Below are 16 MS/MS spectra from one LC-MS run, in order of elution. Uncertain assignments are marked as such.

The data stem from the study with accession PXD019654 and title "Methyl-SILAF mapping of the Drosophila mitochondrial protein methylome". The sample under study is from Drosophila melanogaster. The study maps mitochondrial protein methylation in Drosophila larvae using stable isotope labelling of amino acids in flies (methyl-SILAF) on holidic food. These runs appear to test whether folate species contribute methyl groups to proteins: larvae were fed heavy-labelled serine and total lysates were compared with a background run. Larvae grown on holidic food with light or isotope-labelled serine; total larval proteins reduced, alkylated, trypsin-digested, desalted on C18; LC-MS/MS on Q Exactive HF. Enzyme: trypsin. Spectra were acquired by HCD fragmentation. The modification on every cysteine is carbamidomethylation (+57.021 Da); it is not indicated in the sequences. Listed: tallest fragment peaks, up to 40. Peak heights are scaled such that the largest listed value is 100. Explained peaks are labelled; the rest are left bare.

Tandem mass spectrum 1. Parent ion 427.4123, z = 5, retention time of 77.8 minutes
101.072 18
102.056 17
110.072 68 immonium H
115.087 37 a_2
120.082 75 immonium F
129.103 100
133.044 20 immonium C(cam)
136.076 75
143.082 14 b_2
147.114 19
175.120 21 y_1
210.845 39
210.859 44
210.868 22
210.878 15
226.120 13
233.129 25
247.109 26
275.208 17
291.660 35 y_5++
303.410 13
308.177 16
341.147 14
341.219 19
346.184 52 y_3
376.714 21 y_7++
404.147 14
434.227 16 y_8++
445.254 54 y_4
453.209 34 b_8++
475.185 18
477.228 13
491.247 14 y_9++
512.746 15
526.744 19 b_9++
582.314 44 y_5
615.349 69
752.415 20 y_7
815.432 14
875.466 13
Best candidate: AACLTHHNFVNN[+0.9840]GIHVGNR with an M+1 precursor
Certainty: 90%
Mods: deamidation on N12 | Calculated monoisotopic mass: 2131.0130 Da | Intensity explained: 46%

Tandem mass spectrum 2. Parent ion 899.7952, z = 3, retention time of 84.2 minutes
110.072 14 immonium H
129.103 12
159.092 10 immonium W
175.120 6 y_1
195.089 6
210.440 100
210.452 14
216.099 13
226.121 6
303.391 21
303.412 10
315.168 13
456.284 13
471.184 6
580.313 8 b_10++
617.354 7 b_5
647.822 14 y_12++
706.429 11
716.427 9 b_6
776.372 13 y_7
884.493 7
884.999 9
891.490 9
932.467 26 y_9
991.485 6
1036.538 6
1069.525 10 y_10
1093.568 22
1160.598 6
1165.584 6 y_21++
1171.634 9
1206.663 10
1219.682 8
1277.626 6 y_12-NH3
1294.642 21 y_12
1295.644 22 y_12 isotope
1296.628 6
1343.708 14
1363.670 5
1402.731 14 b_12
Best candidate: KTHHLVTVENGWPQHGVGAEICAR with an M+1 precursor
Certainty: 90%
Mods: only the fixed ones | Calculated monoisotopic mass: 2695.3401 Da | Intensity explained: 35%

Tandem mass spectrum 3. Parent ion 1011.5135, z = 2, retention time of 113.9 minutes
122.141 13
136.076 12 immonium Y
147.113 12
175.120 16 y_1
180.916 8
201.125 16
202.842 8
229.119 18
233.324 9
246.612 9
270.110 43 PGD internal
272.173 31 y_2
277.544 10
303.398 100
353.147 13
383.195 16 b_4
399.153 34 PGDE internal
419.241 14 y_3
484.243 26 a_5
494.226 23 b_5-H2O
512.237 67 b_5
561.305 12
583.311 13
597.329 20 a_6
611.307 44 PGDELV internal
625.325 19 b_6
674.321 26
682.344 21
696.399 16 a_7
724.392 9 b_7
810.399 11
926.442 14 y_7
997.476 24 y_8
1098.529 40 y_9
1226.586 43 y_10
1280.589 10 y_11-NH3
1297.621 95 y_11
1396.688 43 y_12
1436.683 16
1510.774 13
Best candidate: IPGDELVAQTANTYEFPR with an M+1 precursor
Certainty: 99%
Mods: none | Calculated monoisotopic mass: 2019.9902 Da | Intensity explained: 67%

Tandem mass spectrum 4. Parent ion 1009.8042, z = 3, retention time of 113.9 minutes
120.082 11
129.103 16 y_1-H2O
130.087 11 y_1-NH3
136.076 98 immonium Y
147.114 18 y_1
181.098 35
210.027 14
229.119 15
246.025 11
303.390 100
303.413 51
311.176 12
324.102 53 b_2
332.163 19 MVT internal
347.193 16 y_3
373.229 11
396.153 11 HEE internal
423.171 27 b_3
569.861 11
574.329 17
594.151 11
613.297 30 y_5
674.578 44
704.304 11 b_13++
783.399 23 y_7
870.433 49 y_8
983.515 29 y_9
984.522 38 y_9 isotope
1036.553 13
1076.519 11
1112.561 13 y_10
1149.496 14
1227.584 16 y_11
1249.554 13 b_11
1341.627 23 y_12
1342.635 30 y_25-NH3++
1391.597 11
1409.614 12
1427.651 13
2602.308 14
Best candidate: YCVAEGTHMVTASYLNDEISGLHEEAK with an M+3 precursor
Certainty: 98%
Mods: only the fixed ones | Calculated monoisotopic mass: 3023.3641 Da | Intensity explained: 56%

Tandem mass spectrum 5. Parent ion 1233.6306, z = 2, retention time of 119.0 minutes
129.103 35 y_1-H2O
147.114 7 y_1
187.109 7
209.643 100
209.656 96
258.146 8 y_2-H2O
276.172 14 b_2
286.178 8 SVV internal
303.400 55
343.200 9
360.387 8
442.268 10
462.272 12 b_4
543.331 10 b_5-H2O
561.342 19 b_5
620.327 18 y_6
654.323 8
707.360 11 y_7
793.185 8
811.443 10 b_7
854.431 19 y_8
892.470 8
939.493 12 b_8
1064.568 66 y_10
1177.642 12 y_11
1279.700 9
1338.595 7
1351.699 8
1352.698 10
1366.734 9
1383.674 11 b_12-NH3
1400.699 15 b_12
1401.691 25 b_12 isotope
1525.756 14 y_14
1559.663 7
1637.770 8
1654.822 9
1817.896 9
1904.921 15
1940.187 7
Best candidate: FKSVVSYQCSTLPIFSGSTVEK with an M+2 precursor
Certainty: 55%
Not ruled out: FKSVVSYQ[+0.9840]CSTLPIFSGSTVEK with an M+1 precursor - 40%
The extra dalton could be deamidation or an isotope peak.

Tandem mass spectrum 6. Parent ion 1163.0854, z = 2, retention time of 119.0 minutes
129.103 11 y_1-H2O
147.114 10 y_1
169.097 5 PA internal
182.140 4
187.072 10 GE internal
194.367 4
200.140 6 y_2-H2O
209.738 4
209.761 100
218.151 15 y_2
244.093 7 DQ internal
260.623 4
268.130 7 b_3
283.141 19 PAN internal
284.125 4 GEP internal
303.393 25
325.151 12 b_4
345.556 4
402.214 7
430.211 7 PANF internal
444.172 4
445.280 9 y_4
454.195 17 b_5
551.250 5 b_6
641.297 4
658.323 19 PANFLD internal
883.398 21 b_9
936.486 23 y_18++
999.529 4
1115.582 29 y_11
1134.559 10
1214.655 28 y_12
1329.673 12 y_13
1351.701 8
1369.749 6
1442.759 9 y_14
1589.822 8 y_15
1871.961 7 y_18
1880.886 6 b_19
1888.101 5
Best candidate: LN[-17.0265]GGEPANFLDVGGGVREDQVAK
Certainty: 70%

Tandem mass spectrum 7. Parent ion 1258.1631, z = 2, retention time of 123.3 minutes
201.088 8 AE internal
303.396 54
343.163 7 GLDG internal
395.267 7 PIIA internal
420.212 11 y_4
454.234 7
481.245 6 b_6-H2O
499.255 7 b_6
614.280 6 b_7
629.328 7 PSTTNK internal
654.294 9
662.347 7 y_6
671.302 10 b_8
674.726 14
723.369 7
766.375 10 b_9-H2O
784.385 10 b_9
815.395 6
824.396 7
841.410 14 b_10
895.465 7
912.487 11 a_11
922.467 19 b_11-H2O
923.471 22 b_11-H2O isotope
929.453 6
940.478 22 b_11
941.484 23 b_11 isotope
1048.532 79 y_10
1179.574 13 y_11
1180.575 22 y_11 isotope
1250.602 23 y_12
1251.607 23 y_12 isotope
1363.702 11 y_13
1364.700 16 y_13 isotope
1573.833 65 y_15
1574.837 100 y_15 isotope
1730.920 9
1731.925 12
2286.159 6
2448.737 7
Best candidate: GAAEGLDGLGVPIIAMPSTTNKGESK with an M+2 precursor
Certainty: 90%
Mods: none | Calculated monoisotopic mass: 2512.2843 Da | Intensity explained: 79%

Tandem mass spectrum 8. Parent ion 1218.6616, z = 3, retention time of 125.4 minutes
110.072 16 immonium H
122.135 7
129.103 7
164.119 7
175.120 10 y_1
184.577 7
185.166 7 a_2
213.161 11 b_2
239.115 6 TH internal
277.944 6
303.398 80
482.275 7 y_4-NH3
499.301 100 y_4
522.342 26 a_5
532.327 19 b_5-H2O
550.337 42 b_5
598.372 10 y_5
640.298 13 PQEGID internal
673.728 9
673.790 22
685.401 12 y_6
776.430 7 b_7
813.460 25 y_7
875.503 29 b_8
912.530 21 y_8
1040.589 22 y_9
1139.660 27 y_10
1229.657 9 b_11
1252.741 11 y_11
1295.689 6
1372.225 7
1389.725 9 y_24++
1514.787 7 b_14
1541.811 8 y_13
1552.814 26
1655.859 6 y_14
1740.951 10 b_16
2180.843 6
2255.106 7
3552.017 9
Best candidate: VLVTHPEVPQEGIDLLKENCEIVQVQSVPINR with an M+1 precursor
Certainty: 99%
Mods: only the fixed ones | Calculated monoisotopic mass: 3651.9294 Da | Intensity explained: 70%

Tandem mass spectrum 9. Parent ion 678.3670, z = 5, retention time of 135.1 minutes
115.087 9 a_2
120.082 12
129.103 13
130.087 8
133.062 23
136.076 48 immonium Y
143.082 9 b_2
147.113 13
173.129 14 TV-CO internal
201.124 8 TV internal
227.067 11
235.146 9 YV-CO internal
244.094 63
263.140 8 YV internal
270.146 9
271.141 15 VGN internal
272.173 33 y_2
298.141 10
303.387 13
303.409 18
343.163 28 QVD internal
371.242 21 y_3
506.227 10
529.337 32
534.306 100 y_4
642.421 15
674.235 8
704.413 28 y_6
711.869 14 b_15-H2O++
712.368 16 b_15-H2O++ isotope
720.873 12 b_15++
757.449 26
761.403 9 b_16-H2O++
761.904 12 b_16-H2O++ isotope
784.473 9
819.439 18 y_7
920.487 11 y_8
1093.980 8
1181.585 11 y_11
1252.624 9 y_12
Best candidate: AALDAAGLKGEQVDTVIVGNVIASSSTDGIYVPR with an M+1 precursor
Certainty: 85%
Mods: none | Calculated monoisotopic mass: 3385.7729 Da | Intensity explained: 59%

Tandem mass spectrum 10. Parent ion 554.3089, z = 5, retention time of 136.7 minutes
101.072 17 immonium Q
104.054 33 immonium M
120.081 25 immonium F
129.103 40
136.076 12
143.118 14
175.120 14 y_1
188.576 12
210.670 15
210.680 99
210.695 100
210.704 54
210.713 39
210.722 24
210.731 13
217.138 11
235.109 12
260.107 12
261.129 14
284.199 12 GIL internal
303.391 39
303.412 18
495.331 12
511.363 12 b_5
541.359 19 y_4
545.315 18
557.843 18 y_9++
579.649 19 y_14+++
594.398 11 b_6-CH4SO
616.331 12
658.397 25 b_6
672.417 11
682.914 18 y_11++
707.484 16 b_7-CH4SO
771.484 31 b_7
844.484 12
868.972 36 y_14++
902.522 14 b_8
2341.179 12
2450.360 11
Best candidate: VKGILM[+15.9949]LMQPCDHIIEIAFPLRR with an M+1 precursor
Certainty: 90%
Mods: oxidation on M6 | Calculated monoisotopic mass: 2765.4907 Da | Intensity explained: 34%

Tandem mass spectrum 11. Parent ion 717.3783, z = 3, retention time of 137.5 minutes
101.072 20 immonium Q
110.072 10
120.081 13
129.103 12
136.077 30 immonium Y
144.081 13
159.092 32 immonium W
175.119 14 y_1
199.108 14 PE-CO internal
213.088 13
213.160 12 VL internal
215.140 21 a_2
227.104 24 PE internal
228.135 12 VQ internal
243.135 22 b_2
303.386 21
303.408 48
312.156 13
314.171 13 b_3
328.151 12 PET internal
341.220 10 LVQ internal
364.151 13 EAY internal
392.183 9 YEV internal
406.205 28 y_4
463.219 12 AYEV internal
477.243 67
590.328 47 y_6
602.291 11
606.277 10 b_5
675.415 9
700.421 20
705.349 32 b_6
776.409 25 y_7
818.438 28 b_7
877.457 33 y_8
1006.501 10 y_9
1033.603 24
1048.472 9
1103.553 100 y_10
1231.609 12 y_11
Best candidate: LEAYEVLVQPETWIASSGR with an M+2 precursor
Certainty: 99%
Mods: none | Calculated monoisotopic mass: 2147.0899 Da | Intensity explained: 68%

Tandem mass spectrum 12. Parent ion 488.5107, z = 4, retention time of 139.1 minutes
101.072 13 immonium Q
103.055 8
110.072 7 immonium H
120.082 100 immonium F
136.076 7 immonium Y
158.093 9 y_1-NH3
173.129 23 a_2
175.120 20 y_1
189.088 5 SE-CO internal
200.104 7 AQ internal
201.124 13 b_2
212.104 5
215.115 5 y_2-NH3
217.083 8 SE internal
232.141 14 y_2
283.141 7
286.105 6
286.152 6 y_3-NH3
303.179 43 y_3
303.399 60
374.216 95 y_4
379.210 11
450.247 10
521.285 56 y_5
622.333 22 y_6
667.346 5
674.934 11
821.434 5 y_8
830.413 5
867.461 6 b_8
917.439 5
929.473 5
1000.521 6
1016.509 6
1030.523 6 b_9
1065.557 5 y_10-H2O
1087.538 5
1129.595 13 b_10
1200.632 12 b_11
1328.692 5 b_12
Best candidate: LSSESLLHYVAQTFAAGR with an M+1 precursor
Certainty: 99%
Mods: none | Calculated monoisotopic mass: 1949.0007 Da | Intensity explained: 77%

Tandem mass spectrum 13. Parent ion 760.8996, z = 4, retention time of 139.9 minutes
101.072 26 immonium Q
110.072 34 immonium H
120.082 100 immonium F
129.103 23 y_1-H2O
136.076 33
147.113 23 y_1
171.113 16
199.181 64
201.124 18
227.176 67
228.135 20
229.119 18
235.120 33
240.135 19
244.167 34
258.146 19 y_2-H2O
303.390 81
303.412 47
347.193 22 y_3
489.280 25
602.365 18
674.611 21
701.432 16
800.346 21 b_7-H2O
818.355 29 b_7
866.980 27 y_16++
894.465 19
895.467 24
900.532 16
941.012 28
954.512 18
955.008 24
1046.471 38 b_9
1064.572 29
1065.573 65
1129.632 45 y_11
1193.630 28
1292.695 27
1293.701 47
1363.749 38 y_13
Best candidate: MPSCLQTIDLFLQQPHPVVASMVVAEK with an M+2 precursor
Certainty: 90%
Mods: only the fixed ones | Calculated monoisotopic mass: 3037.5439 Da | Intensity explained: 34%

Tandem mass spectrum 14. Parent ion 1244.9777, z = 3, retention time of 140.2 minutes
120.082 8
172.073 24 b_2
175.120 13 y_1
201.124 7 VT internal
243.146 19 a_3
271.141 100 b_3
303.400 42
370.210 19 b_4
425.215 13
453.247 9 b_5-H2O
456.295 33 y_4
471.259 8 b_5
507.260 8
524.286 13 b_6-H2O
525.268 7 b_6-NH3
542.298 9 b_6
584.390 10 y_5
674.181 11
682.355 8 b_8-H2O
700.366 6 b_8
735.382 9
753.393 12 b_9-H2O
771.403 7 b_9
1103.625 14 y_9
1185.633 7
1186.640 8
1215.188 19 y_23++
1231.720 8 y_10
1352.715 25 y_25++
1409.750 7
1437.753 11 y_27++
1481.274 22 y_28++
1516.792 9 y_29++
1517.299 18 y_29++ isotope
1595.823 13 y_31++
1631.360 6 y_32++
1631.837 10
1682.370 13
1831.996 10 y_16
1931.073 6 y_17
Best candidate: NGVVTAGTASGICDGASAVIVASEEALKEYNLKPLAR with an M+1 precursor
Certainty: 90%
Mods: only the fixed ones | Calculated monoisotopic mass: 3730.9200 Da | Intensity explained: 77%

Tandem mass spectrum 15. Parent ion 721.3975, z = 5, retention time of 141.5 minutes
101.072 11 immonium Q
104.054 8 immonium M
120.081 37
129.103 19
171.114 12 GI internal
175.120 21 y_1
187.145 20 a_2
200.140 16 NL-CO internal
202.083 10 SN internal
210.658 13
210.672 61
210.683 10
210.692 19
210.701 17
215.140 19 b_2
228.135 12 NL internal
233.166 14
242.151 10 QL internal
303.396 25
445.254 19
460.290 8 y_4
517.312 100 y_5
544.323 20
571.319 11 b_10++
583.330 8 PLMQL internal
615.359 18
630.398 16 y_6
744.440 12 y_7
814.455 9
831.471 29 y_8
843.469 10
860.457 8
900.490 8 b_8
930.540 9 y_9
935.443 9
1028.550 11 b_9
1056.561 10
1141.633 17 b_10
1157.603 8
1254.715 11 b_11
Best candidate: ITTDKPLMQLIIQDTGIGMTKEELVSNLGTIAR with an M+3 precursor
Certainty: 80%
Not ruled out: ITTDKPLMQLIIQ[+0.9840]DTGIGMTKEELVSNLGTIAR with an M+2 precursor - 5%
The extra dalton could be deamidation or an isotope peak.

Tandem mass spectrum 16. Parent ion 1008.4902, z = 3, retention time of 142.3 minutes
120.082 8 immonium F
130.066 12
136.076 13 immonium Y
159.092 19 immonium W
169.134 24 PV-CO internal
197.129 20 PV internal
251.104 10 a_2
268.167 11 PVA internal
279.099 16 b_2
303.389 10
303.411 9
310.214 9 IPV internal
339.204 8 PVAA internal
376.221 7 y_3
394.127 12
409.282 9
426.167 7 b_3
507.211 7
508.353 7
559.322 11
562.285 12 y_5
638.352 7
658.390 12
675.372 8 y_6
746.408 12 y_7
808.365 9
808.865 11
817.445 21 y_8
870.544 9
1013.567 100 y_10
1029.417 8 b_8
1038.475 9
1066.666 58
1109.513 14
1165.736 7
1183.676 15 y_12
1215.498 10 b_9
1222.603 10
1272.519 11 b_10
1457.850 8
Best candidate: DYFMSTHFWGPVAN[+0.9840]WGIPVAALADTQK
Certainty: 80%
Not ruled out: DYFMSTHFWGPVANWGIPVAALADTQK with an M+1 precursor - 10%
The extra dalton could be deamidation or an isotope peak.